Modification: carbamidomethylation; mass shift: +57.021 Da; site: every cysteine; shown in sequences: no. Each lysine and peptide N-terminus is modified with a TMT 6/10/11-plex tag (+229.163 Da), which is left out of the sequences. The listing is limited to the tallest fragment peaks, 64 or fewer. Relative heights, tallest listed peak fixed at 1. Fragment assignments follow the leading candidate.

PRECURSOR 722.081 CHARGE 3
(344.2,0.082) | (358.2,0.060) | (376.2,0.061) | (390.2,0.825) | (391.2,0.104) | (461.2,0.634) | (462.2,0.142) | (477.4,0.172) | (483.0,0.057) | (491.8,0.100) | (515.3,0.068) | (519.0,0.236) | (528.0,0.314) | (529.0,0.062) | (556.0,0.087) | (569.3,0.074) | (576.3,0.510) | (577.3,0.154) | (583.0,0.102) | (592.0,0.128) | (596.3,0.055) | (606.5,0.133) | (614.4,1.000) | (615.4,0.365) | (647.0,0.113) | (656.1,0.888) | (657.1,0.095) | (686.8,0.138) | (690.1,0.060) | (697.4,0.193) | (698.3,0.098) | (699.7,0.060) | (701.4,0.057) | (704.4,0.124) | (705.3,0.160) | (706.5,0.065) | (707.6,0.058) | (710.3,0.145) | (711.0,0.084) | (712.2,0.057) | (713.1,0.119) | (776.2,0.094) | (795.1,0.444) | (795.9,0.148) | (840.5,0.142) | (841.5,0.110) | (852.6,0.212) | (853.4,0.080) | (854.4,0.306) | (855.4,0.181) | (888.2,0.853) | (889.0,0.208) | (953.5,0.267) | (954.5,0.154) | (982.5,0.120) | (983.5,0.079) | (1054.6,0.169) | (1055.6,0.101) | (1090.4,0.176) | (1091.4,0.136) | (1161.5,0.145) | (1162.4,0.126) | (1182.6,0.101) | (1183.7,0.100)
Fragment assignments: no ion series assigned
Shortlist: unidentified
Observed mass: 2163.221 Da

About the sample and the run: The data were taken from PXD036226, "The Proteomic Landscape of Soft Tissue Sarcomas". Organism of origin: Homo sapiens. Proteins were subjected to digestion with trypsin. Mass spectrometer Orbitrap Fusion Lumos, fragmentation CID. Expect fragment mass errors of up to 0.5 m/z.